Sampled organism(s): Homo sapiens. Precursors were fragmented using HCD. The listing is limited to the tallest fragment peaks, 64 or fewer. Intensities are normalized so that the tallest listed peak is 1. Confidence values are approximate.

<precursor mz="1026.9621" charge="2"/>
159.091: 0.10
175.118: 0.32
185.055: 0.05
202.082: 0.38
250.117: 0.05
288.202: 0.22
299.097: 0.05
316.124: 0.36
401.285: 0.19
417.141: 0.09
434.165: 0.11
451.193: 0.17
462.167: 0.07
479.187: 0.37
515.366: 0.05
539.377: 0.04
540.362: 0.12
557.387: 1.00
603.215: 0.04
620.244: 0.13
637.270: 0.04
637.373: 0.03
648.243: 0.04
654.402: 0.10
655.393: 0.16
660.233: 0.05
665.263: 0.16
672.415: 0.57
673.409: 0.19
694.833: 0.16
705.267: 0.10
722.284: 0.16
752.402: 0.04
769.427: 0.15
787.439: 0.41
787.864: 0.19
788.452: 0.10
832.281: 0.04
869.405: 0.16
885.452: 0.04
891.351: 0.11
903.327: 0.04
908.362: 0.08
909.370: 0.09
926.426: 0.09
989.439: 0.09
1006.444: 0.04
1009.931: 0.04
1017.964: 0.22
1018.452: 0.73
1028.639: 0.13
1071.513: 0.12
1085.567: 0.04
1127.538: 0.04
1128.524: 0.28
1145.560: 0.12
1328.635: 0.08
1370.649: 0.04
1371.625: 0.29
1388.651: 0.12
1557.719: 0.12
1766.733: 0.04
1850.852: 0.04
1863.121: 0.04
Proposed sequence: SNNYWGWGGEDDDLRLR
Conf.: high
PTMs: none
Formula: C89H125N27O30
Calculated monoisotopic mass: 2051.9086 Da
Precursor mass error: +0.5 ppm
Matched intensity: 83%
Bond coverage: 11 of 16
Protein match: Beta-1,4-galactosyltransferase 4 (B4GALT4, O60513)
Residues: 250-266
Species: Homo sapiens
Precursor neutral mass: 2051.910 Da
Stretches of unproven order: S1-N2, G8-D11, L14-R15
Labelled peaks: 159.09 is immonium W, 175.12 is y1, 185.06 is b2-NH3, 202.08 is b2, 288.20 is y2, 299.10 is b3-NH3, 316.12 is b3, 451.19 is a4, 462.17 is b4-NH3, 479.19 is b4, 539.38 is y4-H2O, 540.36 is y4-NH3, 557.39 is y4, 637.27 is a5, 648.24 is b5-NH3, 654.40 is y5-H2O, 655.39 is y5-NH3, 665.26 is b5, 672.42 is y5, 694.83 is y12²⁺, 705.27 is b6-NH3, 722.28 is b6, 769.43 is y6-H2O, 787.44 is y6, 787.86 is y13²⁺, 869.41 is y14²⁺, 885.45 is y7-NH3, 891.35 is b7-NH3, 908.36 is b7, 909.37 is b7 isotope, 926.43 is y15²⁺, 1017.96 is precursor-H2O²⁺, 1018.45 is precursor-NH3²⁺, 1071.51 is y9-NH3, 1127.54 is y10-H2O, 1128.52 is y10-NH3, 1145.56 is y10, 1370.65 is y12-H2O, 1371.63 is y12-NH3, 1388.65 is y12, 1557.72 is y13-NH3